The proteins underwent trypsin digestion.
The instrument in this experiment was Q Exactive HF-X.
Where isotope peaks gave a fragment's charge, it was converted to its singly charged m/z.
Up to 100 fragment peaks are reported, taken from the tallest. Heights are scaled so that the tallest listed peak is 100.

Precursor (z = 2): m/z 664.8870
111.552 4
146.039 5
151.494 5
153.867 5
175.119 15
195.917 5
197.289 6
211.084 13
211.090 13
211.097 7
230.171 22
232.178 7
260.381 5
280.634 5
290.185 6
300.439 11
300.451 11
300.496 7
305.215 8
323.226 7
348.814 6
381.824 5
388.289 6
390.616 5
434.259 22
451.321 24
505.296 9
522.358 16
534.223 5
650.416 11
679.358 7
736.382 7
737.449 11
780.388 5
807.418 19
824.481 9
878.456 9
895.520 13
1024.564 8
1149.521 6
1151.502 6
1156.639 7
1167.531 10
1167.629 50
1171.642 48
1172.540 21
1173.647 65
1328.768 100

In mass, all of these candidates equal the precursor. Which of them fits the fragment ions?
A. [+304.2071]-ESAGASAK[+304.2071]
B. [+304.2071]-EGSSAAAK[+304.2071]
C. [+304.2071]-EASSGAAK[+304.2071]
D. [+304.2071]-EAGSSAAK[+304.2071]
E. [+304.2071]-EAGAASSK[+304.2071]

The answer is [+304.2071]-EASSGAAK[+304.2071], option C.

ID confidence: confident, 99%
Labelled peaks: precursor = 1328.77; y1 = 451.32; b1 = 434.26; b6 = 807.42; y2 = 522.36; y7 = 895.52; y4 = 650.42; y5 = 737.45; b2 = 505.30; b7 = 878.46; y6 = 824.48; cleaved tag = 305.22; b4 = 679.36; b5 = 736.38